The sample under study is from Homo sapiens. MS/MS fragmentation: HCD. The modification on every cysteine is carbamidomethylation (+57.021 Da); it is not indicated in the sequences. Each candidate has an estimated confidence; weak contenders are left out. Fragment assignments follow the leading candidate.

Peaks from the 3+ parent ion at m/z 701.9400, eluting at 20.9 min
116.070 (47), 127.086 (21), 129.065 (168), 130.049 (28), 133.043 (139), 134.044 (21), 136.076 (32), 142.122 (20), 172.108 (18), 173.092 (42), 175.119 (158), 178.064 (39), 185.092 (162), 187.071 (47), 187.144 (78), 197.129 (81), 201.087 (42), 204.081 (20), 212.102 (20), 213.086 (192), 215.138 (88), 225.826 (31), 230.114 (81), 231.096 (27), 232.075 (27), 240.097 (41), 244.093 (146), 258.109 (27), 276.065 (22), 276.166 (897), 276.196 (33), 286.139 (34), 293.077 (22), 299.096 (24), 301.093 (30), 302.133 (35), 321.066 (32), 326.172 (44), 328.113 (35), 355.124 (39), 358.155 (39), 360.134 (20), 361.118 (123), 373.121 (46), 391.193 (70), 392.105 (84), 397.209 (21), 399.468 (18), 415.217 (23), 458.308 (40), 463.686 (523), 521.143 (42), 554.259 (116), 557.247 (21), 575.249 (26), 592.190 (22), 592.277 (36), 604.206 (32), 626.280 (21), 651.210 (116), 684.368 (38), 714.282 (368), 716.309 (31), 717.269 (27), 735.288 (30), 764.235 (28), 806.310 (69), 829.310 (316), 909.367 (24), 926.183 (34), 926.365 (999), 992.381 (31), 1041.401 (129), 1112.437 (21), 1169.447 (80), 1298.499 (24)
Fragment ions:
175.119  y1 +R
276.166  y2 +T
391.193  y3 +D
554.259  y4 +Y
714.282  y5 +C
829.310  y6 +D
926.365  y7 +P
463.686  y7^2
1041.401  y8 +D
1112.437  y9 +A
1169.447  y10 +G
1298.499  y11 +E
215.138  b2 +LT
415.217  b4 +EA
575.249  b5 +C
735.288  b6 +C
806.310  b7 +A
992.381  b9 +EG
197.129  b2-18
326.172  b3-18
397.209  b4-18
557.247  b5-18
717.269  b6-18
187.144  a2
129.065  internal-GA
173.092  internal-EA-28
185.092  internal-DP-28
187.071  internal-EG
201.087  internal-EA
204.081  internal-AC-28
213.086  internal-DP
231.096  internal-TE
232.075  internal-AC
240.097  internal-AEG-18
244.093  internal-GAD
258.109  internal-AEG
276.065  internal-DC
302.133  internal-TEA
321.066  internal-CC
328.113  internal-DPD
361.118  internal-EAC
392.105  internal-ACC
521.143  internal-EACC
651.210  internal-PDCYD
133.043  immonium C(cam)
136.076  immonium Y
Peptide call: LTEACCAEGADPDCYDTR (confidence 99%)
Formula: C82H126N24O35S3; Theoretical neutral mass: 2102.7980 Da; Precursor mass error: +0.1 ppm; Protein: Vitamin D-binding protein (GC, P02774); Residues: 70-87; Organism: Homo sapiens; Residues whose order the peaks leave open: L1-T2, E3-A4